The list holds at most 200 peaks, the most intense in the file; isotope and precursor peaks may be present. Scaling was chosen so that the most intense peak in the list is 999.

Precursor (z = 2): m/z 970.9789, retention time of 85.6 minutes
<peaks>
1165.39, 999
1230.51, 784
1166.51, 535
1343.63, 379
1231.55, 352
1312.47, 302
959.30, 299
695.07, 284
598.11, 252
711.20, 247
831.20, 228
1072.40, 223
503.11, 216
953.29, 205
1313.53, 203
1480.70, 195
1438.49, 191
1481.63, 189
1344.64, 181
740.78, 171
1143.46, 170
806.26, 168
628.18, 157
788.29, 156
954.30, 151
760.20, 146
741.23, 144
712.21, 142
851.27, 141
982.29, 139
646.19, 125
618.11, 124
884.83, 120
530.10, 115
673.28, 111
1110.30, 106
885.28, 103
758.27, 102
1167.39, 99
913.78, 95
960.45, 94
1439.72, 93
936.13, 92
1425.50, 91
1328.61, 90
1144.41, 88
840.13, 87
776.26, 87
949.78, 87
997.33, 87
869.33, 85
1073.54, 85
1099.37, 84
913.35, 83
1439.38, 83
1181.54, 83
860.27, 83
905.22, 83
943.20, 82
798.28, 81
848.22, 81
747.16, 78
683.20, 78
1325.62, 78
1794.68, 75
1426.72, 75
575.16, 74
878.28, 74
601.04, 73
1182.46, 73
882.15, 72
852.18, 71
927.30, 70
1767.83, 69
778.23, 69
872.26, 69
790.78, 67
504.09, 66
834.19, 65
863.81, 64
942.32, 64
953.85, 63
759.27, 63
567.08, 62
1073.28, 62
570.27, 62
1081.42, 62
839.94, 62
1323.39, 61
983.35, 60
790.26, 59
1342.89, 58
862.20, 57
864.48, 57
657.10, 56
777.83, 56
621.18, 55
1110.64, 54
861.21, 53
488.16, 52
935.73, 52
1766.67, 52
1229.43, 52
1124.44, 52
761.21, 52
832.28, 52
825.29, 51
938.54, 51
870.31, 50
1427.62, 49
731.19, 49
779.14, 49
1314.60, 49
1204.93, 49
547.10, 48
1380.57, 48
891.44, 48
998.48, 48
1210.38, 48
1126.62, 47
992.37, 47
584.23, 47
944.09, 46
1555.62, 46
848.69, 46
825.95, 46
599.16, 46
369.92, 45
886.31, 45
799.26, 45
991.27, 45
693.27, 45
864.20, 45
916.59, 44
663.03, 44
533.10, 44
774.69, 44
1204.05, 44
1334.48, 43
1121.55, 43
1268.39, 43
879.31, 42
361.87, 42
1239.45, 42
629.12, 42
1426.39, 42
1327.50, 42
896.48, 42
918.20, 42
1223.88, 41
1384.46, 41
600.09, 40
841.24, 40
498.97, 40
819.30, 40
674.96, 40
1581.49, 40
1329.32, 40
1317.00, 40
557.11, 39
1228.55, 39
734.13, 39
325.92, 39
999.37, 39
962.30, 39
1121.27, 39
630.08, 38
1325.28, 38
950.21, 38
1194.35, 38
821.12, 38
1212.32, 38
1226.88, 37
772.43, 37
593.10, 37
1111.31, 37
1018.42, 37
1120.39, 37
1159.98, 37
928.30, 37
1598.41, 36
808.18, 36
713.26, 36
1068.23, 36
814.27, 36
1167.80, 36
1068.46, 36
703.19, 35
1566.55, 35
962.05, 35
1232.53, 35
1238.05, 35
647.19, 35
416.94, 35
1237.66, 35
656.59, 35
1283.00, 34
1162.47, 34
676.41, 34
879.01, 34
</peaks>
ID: GDTIELFPAHLEDAAWR (very strong, 99%)
Modifications: none
Elemental formula: C88H129N23O27
Calculated mass: 1939.9428 Da
Precursor error: +0.2 ppm
Matched intensity: 22%
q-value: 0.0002
Precursor neutral mass: 1939.943 Da
Residues the ladder does not order: G1-D2, T3-E5, A14-W16
Peak identities:
ion	m/z
y4	503.11
y5	618.11
y6	747.16
y7	860.27
y8	997.33
y9	1068.46
y10	1165.39
y11	1312.47
y12	1425.50
y15++	884.83
b7	776.26
b10	1081.42
b13	1438.49
b16	1766.67
b7-H2O	758.27
a5	488.16
y4 M+1	504.09
b7-H2O M+1	759.27
y7 M+1	861.21
y8 M+1	998.48
y10 M+1	1166.51
y11 M+1	1313.53
y12 M+1	1426.39
b13 M+1	1439.38
b16 M+1	1767.83

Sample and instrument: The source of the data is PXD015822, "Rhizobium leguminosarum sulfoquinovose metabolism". The analysed material came from Rhizobium cf. leguminosarum. Proteolysis: trypsin. Instrument: LTQ Orbitrap Elite, CID. MS2 resolution: low (0.5 m/z tolerance).